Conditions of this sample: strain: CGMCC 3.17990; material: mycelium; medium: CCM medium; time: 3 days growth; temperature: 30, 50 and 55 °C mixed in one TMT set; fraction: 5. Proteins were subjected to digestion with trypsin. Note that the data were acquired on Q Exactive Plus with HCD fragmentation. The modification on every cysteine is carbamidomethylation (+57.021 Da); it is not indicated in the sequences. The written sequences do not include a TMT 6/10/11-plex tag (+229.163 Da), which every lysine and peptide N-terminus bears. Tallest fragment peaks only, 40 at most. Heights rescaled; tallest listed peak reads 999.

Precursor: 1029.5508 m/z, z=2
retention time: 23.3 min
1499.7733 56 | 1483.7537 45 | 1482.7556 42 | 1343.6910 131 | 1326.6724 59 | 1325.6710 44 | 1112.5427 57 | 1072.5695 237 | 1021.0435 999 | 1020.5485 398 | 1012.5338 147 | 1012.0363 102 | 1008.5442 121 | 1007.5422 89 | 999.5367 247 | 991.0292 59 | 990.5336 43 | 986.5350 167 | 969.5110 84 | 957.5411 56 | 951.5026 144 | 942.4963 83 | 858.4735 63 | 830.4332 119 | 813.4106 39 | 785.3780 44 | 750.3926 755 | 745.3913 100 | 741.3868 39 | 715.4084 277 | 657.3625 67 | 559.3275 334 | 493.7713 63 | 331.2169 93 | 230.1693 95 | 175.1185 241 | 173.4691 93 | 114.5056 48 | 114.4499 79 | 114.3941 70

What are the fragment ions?
175.1185: y1 +R
715.4084: y6
830.4332: y7 +D
986.5350: y8 +R
493.7713: y8^2
657.3625: y11^2 +LVD
1499.7733: y13 +GE
750.3926: y13^2
331.2169: b1 +T
559.3275: b3 +ID
745.3913: b5 +GE
858.4735: b6 +L
957.5411: b7 +V
1072.5695: b8 +D
1343.6910: b10 +RD
942.4963: b15^2
813.4106: y7-NH3
969.5110: y8-NH3
1482.7556: y13-NH3
741.3868: y13-H2O^2
1326.6724: b10-NH3
1020.5485: precursor-H2O^2
1021.0435: precursor-NH3^2
230.1693: intact tag
1483.7537: y13-NH3 13C

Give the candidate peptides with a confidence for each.
TIDGELVDRDINLAER (almost certain)

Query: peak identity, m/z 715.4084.
The ion y6 accounts for m/z 715.4084: the last 6 residues (INLAER), charge 1+.

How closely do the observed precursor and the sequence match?
The calculated m/z comes out at 1029.5551, for an error of -4.1 ppm.